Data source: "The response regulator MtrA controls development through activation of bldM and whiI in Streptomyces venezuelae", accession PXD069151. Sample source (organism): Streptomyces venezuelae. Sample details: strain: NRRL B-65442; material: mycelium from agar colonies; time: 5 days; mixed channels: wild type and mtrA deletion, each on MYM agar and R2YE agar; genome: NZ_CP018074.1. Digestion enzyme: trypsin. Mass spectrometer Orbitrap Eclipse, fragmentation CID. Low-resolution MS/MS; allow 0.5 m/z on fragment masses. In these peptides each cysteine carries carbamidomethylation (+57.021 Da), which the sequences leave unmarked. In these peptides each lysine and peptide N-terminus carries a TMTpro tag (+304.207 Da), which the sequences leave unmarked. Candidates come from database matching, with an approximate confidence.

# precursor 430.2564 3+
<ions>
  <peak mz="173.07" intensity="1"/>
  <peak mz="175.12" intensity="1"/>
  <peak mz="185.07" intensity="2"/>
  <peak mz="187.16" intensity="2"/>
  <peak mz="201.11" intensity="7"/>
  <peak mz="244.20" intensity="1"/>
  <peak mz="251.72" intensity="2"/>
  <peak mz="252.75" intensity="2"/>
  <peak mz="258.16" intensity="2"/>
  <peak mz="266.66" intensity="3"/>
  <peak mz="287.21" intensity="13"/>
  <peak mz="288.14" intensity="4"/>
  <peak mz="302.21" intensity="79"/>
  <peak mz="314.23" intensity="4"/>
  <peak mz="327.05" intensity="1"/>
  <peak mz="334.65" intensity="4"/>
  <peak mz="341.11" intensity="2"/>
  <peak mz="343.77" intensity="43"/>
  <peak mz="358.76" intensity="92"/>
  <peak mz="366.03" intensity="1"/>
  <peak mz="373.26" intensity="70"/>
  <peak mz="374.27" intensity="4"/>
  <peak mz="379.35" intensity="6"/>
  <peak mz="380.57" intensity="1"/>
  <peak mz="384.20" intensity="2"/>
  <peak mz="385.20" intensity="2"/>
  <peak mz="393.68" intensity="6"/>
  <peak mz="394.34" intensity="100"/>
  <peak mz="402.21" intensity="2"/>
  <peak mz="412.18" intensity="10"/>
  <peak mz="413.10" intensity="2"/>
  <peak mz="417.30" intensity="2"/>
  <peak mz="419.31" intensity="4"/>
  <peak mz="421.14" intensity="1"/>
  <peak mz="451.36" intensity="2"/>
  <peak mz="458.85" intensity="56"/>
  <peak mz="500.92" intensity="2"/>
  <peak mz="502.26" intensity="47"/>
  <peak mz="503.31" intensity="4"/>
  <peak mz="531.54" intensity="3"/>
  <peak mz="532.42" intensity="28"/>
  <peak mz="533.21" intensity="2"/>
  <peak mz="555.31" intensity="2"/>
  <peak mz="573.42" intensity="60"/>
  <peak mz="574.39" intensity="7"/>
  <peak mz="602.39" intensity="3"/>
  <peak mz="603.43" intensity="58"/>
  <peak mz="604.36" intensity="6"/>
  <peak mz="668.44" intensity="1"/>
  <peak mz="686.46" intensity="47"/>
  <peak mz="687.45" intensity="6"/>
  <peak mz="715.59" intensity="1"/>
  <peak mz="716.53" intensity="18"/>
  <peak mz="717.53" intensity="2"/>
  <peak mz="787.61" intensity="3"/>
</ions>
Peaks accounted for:
| m/z | ion |
|---|---|
| 394.34 | b_5++ |
| 358.76 | b_4++ |
| 302.21 | b_3++ |
| 373.26 | y_3 |
| 573.42 | y_5 |
| 603.43 | b_3 |
| 458.85 | b_6++ |
| 686.46 | y_6 |
| 502.26 | y_4 |
| 343.77 | y_6++ |
| 532.42 | b_2 |
| 716.53 | b_4 |
| 287.21 | y_5++ |
| 574.39 | y_5 isotope |
| 379.35 | y_7++ |
| 604.36 | b_3 isotope |
| 687.45 | y_6 isotope |
| 419.31 | b_1 |
| 503.31 | y_4 isotope |
| 374.27 | y_3 isotope |
| 787.61 | b_5 |
| 251.72 | y_4++ |
| 187.16 | y_3++ |
| 717.53 | b_4 isotope |
Peptide candidates:
1) NIALAEPTR - 99%
Formula: C50[13C]7H98N14[15N]2O17 | Calculated mass: 1287.7471 Da | Precursor error: +0.2 ppm | Bonds covered: 6 of 8 | Organism: Streptomyces venezuelae | Precursor neutral mass: 1287.747 Da | Order not fixed by the main ion series: P7-R9